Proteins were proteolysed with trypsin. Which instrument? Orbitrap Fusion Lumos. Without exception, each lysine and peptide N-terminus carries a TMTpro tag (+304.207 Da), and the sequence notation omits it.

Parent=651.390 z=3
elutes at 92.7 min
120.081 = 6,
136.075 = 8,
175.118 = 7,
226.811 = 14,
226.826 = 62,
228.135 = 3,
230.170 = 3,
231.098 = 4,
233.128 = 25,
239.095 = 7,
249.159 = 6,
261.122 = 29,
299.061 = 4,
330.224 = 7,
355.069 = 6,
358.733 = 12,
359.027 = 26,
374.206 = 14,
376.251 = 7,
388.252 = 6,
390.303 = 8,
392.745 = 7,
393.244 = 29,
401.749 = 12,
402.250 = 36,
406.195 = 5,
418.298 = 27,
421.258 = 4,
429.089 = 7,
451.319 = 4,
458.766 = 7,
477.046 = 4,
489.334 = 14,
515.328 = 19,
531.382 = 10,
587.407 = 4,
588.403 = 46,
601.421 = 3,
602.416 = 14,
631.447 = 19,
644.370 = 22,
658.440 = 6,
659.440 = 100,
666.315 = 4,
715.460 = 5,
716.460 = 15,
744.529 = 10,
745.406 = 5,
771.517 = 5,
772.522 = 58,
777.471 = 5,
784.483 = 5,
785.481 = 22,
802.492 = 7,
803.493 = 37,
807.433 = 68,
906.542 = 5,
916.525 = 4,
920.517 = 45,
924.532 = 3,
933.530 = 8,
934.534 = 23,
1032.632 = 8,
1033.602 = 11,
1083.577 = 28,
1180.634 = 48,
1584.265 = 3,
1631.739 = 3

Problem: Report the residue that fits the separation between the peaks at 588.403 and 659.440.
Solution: For a gap of 71.037, the match is alanine (A), with residue mass 71.037.

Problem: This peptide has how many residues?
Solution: Residue count: 14.

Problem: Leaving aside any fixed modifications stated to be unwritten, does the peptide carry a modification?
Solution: No, none to report.

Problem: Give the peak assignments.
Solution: 175.118 is y1+ +R | 515.328 is y4+ +INL | 644.370 is y5+ +E | 807.433 is y6+ +Y | 920.517 is y7+ +L | 1083.577 is y8+ +Y | 1180.634 is y9+ +P | 418.298 is b1+ +I | 531.382 is b2+ +I | 588.403 is b3+ +G | 659.440 is b4+ +A | 772.522 is b5+ +L | 1032.632 is b7+ +PY | 390.303 is a1+ | 631.447 is a4+ | 744.529 is a5+ | 228.135 is int(IN) | 233.128 is int(PY-CO) | 261.122 is int(PY) | 374.206 is int(LPY) | 406.195 is int(LYE) | 666.315 is int(PYLYE) | 136.075 is immonium Y

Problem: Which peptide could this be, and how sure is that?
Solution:
  IIGALPYLYEINLR [99%]

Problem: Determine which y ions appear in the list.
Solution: y1, y4, y5, y6, y7, y8 and y9.

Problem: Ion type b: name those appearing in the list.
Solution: b1, b2, b3, b4, b5 and b7.